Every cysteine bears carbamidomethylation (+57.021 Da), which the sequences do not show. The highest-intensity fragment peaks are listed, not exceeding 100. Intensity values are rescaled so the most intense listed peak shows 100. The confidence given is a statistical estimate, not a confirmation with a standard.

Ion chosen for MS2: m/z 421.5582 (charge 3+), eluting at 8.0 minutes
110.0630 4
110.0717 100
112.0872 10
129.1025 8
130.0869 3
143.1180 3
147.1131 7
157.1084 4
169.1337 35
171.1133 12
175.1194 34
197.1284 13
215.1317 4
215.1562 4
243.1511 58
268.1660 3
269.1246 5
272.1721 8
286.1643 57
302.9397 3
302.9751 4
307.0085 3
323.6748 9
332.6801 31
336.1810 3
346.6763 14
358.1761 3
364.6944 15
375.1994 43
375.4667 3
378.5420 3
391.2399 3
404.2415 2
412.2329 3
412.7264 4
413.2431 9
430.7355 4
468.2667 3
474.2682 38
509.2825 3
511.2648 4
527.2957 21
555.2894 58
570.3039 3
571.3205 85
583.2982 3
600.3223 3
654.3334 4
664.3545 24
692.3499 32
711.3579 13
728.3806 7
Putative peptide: ERPTAHPVAER - high
Formula: C53H87N19O17
Theoretical neutral mass: 1261.6527 Da
Precursor error: +0.0 ppm
Intensity explained: 72%
Backbone bonds with an ion: 6 of 10
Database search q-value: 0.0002
Organism: Frankia alni
Precursor neutral mass: 1261.653 Da
Order taken from the database: R2-A5, A9-E10
Explained peaks: 175.12: y1, 375.20: y3, 474.27: y4, 571.32: y5, 286.16: y5++, 378.54: y10+++, 555.29: b5, 692.35: b6, 346.68: b6++, 157.11: y1-H2O, 358.18: y3-NH3, 269.12: b2-NH3, 527.30: a5, 664.35: a6, 143.12: int(VA-CO), 169.13: int(PV-CO), 171.11: int(VA), 197.13: int(PV), 268.17: int(PVA), 110.07: imm(H), 112.09: imm(R-NH3)

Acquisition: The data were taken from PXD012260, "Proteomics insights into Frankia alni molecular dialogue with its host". The sample analysed here came from Frankia alni ACN14a. Sample details: strain: ACN14a. Digestion: trypsin. Analysis was carried out on Q Exactive.